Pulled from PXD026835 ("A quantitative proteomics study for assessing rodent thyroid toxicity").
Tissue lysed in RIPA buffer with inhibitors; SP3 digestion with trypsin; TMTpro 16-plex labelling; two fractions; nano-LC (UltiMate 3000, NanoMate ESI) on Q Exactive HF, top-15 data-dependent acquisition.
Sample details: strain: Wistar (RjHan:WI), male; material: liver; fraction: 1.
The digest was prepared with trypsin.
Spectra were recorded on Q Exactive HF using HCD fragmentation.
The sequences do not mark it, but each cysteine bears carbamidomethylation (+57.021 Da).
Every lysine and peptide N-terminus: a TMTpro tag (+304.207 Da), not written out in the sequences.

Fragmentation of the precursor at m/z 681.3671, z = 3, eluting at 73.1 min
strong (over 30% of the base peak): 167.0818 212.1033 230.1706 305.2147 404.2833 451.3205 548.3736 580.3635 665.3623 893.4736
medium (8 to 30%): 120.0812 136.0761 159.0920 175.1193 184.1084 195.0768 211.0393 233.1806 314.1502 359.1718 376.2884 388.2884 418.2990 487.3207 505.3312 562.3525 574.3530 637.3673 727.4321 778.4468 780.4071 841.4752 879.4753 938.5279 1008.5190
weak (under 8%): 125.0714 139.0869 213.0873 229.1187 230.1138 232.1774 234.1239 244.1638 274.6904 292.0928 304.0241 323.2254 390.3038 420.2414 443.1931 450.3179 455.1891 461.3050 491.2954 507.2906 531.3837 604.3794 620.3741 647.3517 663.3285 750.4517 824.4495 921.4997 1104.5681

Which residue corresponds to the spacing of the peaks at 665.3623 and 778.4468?
The residue mass of leucine or isoleucine (L/I) is 113.0841, which matches the gap of 113.0845.

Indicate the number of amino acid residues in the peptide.
12 residues long.

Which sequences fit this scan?
VTCIDPNPNFEK (confidence 99%)

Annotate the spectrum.
120.0812 imm F, 184.1084 int. PN-CO, 212.1033 int. PN, 213.0873 int. DP, 229.1187 int. ID, 305.2147 tag ion, 359.1718 int. PNF, 376.2884 a1, 404.2833 b1, 451.3205 y1, 487.3207 b2-H2O, 505.3312 b2, 562.3525 y2-H2O, 580.3635 y2, 637.3673 a3, 647.3517 b3-H2O, 665.3623 b3, 727.4321 y3, 750.4517 a4, 778.4468 b4, 824.4495 y4-NH3, 841.4752 y4, 893.4736 b5, 921.4997 y5-NH3, 938.5279 y5, 1104.5681 b7

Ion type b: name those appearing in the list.
b1, b2, b3, b4, b5 and b7.

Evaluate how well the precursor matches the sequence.
The calculated m/z is 681.3673, so the error is -0.2 ppm.

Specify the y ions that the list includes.
y1, y2, y3, y4 and y5.

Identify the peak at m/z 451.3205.
Assignment for m/z 451.3205: y1, i.e. the last residue (K), charge 1+.